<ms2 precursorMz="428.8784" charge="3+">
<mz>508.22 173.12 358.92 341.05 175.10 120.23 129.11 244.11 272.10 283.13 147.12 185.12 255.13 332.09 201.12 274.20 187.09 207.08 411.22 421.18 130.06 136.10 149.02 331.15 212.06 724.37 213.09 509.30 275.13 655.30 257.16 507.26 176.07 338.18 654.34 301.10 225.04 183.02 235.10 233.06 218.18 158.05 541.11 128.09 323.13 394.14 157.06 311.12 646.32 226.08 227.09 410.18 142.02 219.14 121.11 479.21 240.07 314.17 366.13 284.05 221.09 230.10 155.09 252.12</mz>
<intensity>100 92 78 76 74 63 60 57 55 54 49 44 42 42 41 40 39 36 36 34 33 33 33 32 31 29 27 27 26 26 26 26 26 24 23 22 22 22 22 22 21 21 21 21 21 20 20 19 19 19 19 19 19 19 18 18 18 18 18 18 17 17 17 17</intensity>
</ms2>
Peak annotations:
- y(1) +R, 175.10
- y(2) +V, 274.20
- y(3) +F, 421.18
- y(4) +S, 508.22
- y(5) +F, 655.30
- y(1)-H2O, 157.06
- y(1)-NH3, 158.05
- y(2)-NH3, 257.16
- b(2)-H2O, 240.07
- a(2), 230.10
- F immonium, 120.23
- y(4) isotope, 509.30
Possible peptides:
1) EKEDGAFSFVR [0.85]
Mods: none | Molecular formula: C57H85N15O19 | Calculated mass: 1283.6146 Da | Explained intensity: 22% | Neutral mass: 1283.613 Da | Order not fixed by the main ion series: E1-A6

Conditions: Derived from Rattus norvegicus. Experimental condition: strain: Sprague Dawley; material: ventral tegmental area tissue; extract: RIPA lysate, SDS-PAGE in-gel trypsin digest. Spectra were acquired on Orbitrap Fusion Lumos. The fragment scans are low resolution (about ±0.5 m/z).